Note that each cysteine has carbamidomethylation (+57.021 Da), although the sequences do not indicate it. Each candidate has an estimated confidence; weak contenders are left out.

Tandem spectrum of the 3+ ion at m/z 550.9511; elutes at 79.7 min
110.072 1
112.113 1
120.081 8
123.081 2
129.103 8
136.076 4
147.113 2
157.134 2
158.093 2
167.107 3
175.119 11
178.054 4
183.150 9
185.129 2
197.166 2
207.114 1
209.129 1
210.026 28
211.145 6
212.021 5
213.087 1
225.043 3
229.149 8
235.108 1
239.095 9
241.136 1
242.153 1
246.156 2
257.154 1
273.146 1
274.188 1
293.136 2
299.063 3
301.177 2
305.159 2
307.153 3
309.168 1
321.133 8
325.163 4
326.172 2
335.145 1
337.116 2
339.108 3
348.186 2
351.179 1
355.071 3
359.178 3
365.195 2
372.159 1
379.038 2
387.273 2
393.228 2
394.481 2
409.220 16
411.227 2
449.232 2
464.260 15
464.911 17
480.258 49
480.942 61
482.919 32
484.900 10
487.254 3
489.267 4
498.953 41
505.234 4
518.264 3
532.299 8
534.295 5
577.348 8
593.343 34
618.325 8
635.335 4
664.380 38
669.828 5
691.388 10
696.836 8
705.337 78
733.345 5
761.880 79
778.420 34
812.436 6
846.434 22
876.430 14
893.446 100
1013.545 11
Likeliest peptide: KLATSDTTFALAYAR with a sodium ion in place of a proton (+21.982 Da); the site is not settled (0.90)
From protein: Uncharacterized protein (CHLRE_05g241950v5, A8I528)
Measured neutral mass: 1649.831 Da
What each peak is:
| m/z | ion |
|---|---|
| 120.081 | imm. F |
| 136.076 | imm. Y |
| 158.093 | y1-NH3 |
| 175.119 | y1 |
| 242.153 | b5-H2O++ |
| 246.156 | y2 |
| 409.220 | y3 |
| 480.258 | y4 |
| 593.343 | y5 |
| 664.380 | y6 |
| 705.337 | y13++ |
| 761.880 | y14++ |
| 1013.545 | y9 |

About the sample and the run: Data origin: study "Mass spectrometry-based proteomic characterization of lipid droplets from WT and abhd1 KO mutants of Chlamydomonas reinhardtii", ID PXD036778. Taxonomy: Chlamydomonas reinhardtii. Lipid droplets were isolated from nitrogen-starved Chlamydomonas reinhardtii wild type and two abhd1 insertional knockout mutants. Label-free proteomics compares the LD protein composition between the mutants and wild type, with three replicates each. Sample conditions: material: isolated lipid droplets; treatment: nitrogen starvation; genotype: wild type. Proteins were subjected to digestion with trypsin. For these measurements the instrument was Q Exactive HF.